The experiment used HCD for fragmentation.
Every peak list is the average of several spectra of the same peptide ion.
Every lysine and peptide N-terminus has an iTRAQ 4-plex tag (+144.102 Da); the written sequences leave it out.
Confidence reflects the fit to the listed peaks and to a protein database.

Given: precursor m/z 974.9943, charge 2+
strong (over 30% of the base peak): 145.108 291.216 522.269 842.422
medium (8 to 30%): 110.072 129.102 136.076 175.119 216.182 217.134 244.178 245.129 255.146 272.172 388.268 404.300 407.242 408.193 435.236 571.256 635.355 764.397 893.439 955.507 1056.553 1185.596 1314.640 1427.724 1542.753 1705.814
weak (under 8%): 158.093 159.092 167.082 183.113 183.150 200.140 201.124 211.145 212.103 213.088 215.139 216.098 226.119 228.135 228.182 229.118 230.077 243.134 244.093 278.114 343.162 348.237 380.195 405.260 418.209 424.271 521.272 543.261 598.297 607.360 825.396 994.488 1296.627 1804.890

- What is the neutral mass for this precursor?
  Taking the proton mass 1.00728 off the m/z and then multiplying by 2 gives 1947.974 Da.

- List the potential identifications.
  VYDLEETLPFYYPR (prob. 99%)

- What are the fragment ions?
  [(136.08, "Y immonium"), (145.11, "intact tag"), (158.09, "y1-NH3"), (175.12, "y1"), (183.15, "internal LP-CO"), (201.12, "internal DL-CO"), (211.15, "internal LP"), (215.14, "internal TL"), (216.18, "a1"), (217.13, "internal PF-CO"), (229.12, "internal DL"), (243.13, "internal LE"), (244.18, "b1"), (245.13, "internal PF"), (255.15, "y2-NH3"), (272.17, "y2"), (407.24, "b2"), (408.19, "internal PFY"), (418.21, "y3-NH3"), (435.24, "y3"), (521.27, "internal LPFY"), (522.27, "b3"), (571.26, "internal PFYY"), (598.30, "y4"), (607.36, "a4"), (635.36, "b4"), (764.40, "b5"), (825.40, "y6-NH3"), (842.42, "y6"), (893.44, "b6"), (955.51, "y7"), (994.49, "b7"), (1056.55, "y8"), (1185.60, "y9"), (1296.63, "y10-H2O"), (1314.64, "y10"), (1427.72, "y11"), (1542.75, "y12"), (1705.81, "y13")]

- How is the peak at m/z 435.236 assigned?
  m/z 435.236 is assigned as y3, that is, the last 3 residues (YPR), charge 1+.

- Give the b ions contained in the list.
  b1, b2, b3, b4, b5, b6 and b7.

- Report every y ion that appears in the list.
  y1, y2, y3, y4, y6, y7, y8, y9, y10, y11, y12 and y13.